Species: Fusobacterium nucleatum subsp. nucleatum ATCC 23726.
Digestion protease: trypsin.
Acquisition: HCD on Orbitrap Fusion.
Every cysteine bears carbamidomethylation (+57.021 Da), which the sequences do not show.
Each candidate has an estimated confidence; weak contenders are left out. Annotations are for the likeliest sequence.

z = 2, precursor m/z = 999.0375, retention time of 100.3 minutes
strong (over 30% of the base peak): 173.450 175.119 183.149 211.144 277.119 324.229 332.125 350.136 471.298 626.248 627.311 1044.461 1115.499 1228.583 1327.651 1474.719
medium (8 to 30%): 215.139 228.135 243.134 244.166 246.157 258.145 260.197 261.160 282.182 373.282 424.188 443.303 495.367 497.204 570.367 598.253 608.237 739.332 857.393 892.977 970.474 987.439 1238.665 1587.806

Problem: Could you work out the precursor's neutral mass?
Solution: 1996.060 Da, from (m/z − 1.00728) × 2.

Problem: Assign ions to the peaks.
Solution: 1228.583 -> y12, 1474.719 -> y14, 1115.499 -> y11, 1044.461 -> y10, 324.229 -> internal PLI, 627.311 -> y5, 1327.651 -> y13, 471.298 -> internal PLIF, 175.119 -> y1, 570.367 -> internal PLIFV, 1587.806 -> y15, 987.439 -> y9, 282.182 -> internal APL

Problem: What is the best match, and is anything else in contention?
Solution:
#1 KAPLIFVLAGTGSDYSTTR (prob. 99%)

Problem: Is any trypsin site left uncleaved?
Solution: Total missed: 1 (after K1).